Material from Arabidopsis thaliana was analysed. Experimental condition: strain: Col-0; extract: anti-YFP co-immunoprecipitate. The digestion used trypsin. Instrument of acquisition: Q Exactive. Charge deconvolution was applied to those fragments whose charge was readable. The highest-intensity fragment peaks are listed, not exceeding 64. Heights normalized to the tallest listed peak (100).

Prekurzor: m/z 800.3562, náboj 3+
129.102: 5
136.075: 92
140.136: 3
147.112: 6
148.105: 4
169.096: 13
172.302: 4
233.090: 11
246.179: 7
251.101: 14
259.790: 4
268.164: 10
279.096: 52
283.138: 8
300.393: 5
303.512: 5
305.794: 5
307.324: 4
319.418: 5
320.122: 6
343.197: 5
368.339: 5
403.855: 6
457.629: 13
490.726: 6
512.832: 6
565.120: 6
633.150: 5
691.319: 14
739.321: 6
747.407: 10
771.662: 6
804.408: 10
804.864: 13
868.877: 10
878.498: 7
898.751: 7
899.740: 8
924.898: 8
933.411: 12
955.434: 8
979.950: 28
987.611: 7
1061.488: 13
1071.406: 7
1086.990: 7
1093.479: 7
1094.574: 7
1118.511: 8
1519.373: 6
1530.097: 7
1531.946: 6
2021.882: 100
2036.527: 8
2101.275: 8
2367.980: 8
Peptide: YDVGVEEAGEYTM[+15.9949]ILNSDEVK, carrying a sodium ion in place of a proton (+21.982 Da) at an undetermined site (highly likely)
Measured neutral mass: 2398.047 Da
Fragment annotation: 147.112 is y1; 246.179 is y2; 691.319 is y6; 804.408 is y7; 868.877 is y15++; 933.411 is y16++; 2021.882 is y18; 1118.511 is y20++; 279.096 is b2; 1071.406 is b10; 129.102 is y1-H2O; 924.898 is y16-NH3++; 251.101 is a2; 136.075 is imm. Y